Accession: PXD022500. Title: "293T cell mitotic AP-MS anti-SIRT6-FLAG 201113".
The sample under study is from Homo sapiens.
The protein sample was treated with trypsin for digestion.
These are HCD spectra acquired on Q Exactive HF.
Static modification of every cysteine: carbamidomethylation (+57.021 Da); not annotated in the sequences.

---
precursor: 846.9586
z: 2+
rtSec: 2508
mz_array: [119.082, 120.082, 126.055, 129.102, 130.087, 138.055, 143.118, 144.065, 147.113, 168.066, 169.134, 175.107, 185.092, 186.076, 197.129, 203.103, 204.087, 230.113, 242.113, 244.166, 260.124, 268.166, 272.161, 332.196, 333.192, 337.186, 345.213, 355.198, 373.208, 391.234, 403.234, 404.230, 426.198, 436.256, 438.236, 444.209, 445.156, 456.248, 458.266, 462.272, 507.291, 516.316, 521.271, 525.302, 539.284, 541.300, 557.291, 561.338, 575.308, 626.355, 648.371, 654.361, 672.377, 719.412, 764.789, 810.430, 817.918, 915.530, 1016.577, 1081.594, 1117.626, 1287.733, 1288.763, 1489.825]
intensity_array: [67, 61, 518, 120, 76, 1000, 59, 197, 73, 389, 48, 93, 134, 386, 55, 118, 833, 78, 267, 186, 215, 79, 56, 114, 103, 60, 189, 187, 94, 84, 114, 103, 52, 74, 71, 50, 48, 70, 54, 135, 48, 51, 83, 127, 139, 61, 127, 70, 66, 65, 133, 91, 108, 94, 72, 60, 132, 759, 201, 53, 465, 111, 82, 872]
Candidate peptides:
1. TTGITTPVASVAFPK and O-linked sugar of composition HexNAc1 (+203.079 Da), position not fixed by the fragments (90%)
Fragment assignments: 147.113 y1, 244.166 y2, 391.234 y3, 462.272 y4, 561.338 y5, 648.371 y6, 719.412 y7, 915.530 y9, 458.266 y9++, 1016.577 y10, 1117.626 y11, 1287.733 y13, 203.103 b2, 260.124 b3, 373.208 b4, 575.308 b6, 129.102 y1-H2O, 130.087 y1-NH3, 185.092 b2-H2O, 242.113 b3-H2O, 355.198 b4-H2O, 456.248 b5-H2O, 557.291 b6-H2O, 1081.594 b12-H2O, 175.107 a2, 345.213 a4, 138.055 oxonium HexNAc fragment, 144.065 oxonium HexNAc fragment, 168.066 oxonium HexNAc-2H2O, 186.076 oxonium HexNAc-H2O, 204.087 oxonium HexNAc, 1489.825 Y0, 169.134 internal PV-CO, 197.129 internal PV, 268.166 internal PVA, 272.161 internal TGI, 525.302 internal PVASVA, 120.082 imm F